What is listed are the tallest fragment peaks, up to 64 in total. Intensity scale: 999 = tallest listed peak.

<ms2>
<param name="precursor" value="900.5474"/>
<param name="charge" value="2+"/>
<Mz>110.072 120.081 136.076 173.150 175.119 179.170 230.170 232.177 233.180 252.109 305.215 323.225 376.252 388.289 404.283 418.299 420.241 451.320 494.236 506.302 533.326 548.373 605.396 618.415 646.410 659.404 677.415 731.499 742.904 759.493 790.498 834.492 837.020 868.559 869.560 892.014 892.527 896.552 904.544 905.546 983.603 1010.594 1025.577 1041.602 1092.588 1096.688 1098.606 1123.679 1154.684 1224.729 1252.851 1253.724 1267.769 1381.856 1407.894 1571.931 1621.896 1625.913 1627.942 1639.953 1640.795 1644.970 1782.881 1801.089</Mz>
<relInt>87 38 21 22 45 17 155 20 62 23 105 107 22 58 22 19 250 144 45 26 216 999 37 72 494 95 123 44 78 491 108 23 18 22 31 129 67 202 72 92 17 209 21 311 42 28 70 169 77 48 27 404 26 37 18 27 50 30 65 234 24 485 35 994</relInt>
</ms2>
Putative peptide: [+304.2071]-DLLIHNLEPK[+304.2071]
How sure: very high, 99%
Modifications: a TMTpro tag on the N-terminus and a TMTpro tag on K10
Molecular formula: C70[13C]14H140N16[15N]4O22
Precursor mass error: +0.0 ppm
Backbone bonds with an ion: 9 of 9
From protein: Obscurin-like (LOC103050996, A0A9F5N7B2)
Protein positions: 635-644
Organism: Python bivittatus
Observed mass: 1799.080 Da
Peak annotations:
451.320 y1
548.373 y2
677.415 y3
790.498 y4
904.544 y5
1041.602 y6
1154.684 y7
1267.769 y8
420.241 b1
533.326 b2
646.410 b3
759.493 b4
896.552 b5
1010.594 b6
1123.679 b7
659.404 y3-H2O
618.415 a3
731.499 a4
868.559 a5
252.109 int HN
494.236 int HNLE
110.072 H immonium
305.215 intact tag

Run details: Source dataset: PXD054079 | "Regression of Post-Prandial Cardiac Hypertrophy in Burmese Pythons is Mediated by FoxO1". Organism: Python bivittatus. Proteins were cut into peptides with trypsin. MS used: Q Exactive HF-X. These are deconvoluted peaks, so an ion of higher charge, the precursor included, can appear at its 1+ m/z.